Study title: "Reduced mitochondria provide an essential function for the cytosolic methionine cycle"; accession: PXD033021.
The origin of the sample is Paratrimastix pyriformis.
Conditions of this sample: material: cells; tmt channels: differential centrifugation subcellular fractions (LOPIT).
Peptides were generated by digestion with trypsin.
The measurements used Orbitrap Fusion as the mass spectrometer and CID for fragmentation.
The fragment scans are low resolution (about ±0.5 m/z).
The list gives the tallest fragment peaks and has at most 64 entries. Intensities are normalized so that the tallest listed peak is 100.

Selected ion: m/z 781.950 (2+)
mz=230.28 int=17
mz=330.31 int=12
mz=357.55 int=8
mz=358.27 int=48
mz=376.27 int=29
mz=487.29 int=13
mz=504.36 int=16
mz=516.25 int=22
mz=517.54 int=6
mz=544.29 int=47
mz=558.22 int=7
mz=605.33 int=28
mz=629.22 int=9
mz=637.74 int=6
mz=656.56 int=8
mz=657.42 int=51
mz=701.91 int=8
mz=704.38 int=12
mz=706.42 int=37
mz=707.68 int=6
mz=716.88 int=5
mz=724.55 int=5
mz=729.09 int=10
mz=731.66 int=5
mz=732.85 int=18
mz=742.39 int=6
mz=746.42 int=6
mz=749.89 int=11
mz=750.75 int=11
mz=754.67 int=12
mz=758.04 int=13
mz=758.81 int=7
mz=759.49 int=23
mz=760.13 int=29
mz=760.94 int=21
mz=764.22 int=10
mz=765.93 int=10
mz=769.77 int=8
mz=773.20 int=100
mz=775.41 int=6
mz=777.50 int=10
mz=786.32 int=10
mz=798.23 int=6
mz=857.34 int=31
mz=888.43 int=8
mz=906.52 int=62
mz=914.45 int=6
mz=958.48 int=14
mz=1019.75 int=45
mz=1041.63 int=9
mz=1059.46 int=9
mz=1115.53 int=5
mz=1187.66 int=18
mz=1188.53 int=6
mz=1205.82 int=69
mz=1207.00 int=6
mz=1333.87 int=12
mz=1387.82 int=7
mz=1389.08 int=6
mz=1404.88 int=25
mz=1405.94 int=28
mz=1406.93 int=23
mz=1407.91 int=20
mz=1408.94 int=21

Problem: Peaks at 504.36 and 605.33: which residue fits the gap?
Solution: A residue mass of 101.05, that of threonine (T), matches the observed gap of 100.97.

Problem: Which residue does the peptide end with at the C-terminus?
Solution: K (lysine).

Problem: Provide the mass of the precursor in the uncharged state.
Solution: By the relation M = (m/z − 1.00728) × 2, M is 1561.885 Da.

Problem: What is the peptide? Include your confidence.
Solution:
1. (+229.16)-QWLEATTQK(+229.16)	very strong, 99%

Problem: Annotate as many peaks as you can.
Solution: 330.31 = a1, 358.27 = b1, 376.27 = y1, 487.29 = y2-NH3, 504.36 = y2, 516.25 = a2, 544.29 = b2, 605.33 = y3, 657.42 = b3, 706.42 = y4, 759.49 = y5-H2O, 773.20 = p-H2O^2, 777.50 = y5, 786.32 = b4, 857.34 = b5, 888.43 = y6-H2O, 906.52 = y6, 958.48 = b6, 1019.75 = y7, 1041.63 = b7-H2O, 1059.46 = b7, 1187.66 = b8, 1188.53 = b8+i, 1205.82 = y8, 1207.00 = y8+i

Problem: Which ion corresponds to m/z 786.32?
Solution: The ion observed at m/z 786.32 is b4. It represents the first 4 residues (QWLE), charge 1+.